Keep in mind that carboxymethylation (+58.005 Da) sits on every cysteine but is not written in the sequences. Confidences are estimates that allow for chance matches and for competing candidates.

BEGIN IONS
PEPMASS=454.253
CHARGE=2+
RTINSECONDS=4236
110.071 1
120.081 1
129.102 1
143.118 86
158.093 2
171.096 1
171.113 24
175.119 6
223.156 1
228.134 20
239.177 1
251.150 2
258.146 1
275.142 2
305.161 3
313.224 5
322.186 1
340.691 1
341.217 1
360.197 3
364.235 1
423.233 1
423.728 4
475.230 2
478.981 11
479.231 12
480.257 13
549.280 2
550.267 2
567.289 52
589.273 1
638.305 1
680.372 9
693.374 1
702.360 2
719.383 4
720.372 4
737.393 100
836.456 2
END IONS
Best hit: AVGLSGTFR
Certainty: almost certain, 99%
Modifications: none | Calculated mass: 906.4923 Da | Cleavages seen: 8 of 8 | Protein match: Collagen alpha-1(XVIII) chain (Col18a1, P39061) | Taxon: Mus musculus | Neutral mass: 906.491 Da | Order not shown by the fragments: none
Marked peaks: immonium F 120.081, a2+ 143.118, y1-NH3+ 158.093, b2+ 171.113, y1+ 175.119, b3+ 228.134, int. GLS 258.146, y5-H2O++ 275.142, y2-NH3+ 305.161, a4+ 313.224, y2+ 322.186, y6++ 340.691, b4+ 341.217, y7-H2O++ 360.197, y3+ 423.233, y4+ 480.257, y5-H2O+ 549.280, y5-NH3+ 550.267, y5+ 567.289, y6+ 680.372, y7-H2O+ 719.383, y7-NH3+ 720.372, y7+ 737.393, y8+ 836.456

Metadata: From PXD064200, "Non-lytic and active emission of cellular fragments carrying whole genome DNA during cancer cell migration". Sample: Mus musculus. The digesting enzyme was trypsin. The measurements were made on Orbitrap Fusion.